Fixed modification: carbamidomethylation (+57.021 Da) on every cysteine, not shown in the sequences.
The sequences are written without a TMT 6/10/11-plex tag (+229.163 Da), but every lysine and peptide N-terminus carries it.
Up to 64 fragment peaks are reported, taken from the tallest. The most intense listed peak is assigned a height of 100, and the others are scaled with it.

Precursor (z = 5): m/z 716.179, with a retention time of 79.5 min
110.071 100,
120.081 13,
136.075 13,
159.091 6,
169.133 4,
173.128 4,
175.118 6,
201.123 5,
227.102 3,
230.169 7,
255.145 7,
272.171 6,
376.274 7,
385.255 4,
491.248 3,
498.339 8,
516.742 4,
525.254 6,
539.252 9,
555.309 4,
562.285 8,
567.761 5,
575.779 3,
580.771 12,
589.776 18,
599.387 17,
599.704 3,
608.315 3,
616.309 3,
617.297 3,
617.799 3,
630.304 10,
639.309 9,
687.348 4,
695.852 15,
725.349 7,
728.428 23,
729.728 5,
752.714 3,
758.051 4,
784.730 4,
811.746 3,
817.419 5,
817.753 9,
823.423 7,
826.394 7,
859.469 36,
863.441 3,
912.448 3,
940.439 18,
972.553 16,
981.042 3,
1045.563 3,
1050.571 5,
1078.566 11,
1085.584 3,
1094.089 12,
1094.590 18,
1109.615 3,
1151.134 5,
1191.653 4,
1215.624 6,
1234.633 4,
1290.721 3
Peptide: TCAYTNHTVLPEALERWPVHLMETLLPR
Conf.: almost certain, 99%
Modified residues: only the fixed ones
Chemical formula: C158[13C]4H255N42[15N]O44S2
Calculated mass: 3575.8584 Da
Explained intensity: 79%
Bond coverage: 21 of 27
Protein match: Glycogen phosphorylase, muscle form (Pygm, Q9WUB3)
Taxon: Mus musculus
Neutral mass: 3575.859 Da
Residues whose order the peaks leave open: T1-C2, A13-W17, P18-V19
Explained peaks:
y1 +R: 175.118
y2 +P: 272.171
y3 +L: 385.255
y4 +L: 498.339
y5 +T: 599.387
y6 +E: 728.428
y7 +M: 859.469
y8 +L: 972.553
y9 +H: 1109.615
y9^2: 555.309
y16^2: 981.042
y17^2 +E: 1045.563
y18^2 +P: 1094.089
y18^3: 729.728
b2 +TC: 491.248
b3 +A: 562.285
b4 +Y: 725.349
b5 +T: 826.394
b6 +N: 940.439
b7^2 +H: 539.252
b8^2 +T: 589.776
b9^2 +V: 639.309
b10^2 +L: 695.852
b17^3: 758.051
b19^2 +PV: 1234.633
b19^3: 823.423
y2-NH3: 255.145
y10-NH3: 1191.653
y18-NH3^2: 1085.584
b8-H2O^2: 580.771
b9-H2O^2: 630.304
a6: 912.448
TV-CO internal: 173.128
TV internal: 201.123
PE internal: 227.102
imm(H): 110.071
imm(Y): 136.075
imm(W): 159.091
intact tag: 230.169
y18^2 13C: 1094.590

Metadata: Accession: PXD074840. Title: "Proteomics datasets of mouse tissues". The sample was sourced from Mus musculus. Sample conditions: strain: C57BL/6N; sex: male and female mixed in TMT set. Proteins were cut into peptides with trypsin. Precursors were fragmented using HCD; instrument: Orbitrap Exploris 240.